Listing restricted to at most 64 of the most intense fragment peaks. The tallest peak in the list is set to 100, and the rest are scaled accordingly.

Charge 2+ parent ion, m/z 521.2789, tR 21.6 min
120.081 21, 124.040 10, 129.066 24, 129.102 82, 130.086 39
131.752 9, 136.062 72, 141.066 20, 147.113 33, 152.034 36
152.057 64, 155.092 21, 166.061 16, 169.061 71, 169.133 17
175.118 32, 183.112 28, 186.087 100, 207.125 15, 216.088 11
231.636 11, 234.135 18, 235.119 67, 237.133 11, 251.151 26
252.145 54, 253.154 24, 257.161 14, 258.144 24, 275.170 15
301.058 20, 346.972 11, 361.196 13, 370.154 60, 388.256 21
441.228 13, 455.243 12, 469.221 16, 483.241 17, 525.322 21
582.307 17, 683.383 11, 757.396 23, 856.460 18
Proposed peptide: GQVTMHLQK
Conf.: 99%
Also possible: none
Mods: none
Elemental formula: C44H76N14O13S
Monoisotopic mass: 1040.5437 Da
Mass error: -0.4 ppm
Matched intensity: 44%
Backbone bonds with an ion: 6 of 8
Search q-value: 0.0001
Precursor neutral mass: 1040.543 Da
Order not fixed by the main ion series: G1-Q2, T4-M5
Explained peaks: 129.102 y1-H2O; 130.086 y1-NH3; 147.113 y1; 169.061 b2-NH3; 186.087 b2; 257.161 a3; 258.144 y2-NH3; 275.170 y2; 370.154 internal TMH; 388.256 y3; 469.221 internal VTMH; 483.241 internal TMHL; 525.322 y4; 757.396 y6; 856.460 y7

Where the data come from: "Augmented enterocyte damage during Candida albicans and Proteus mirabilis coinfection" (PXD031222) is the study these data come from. Organisms in this study: Candida albicans and Proteus mirabilis HI4320. Sample details: strain: HI4320; medium: KBM cell culture medium; treatment: none (unconditioned medium); time: 5 h. Digestion protease: trypsin. The measurements were made on Q Exactive HF.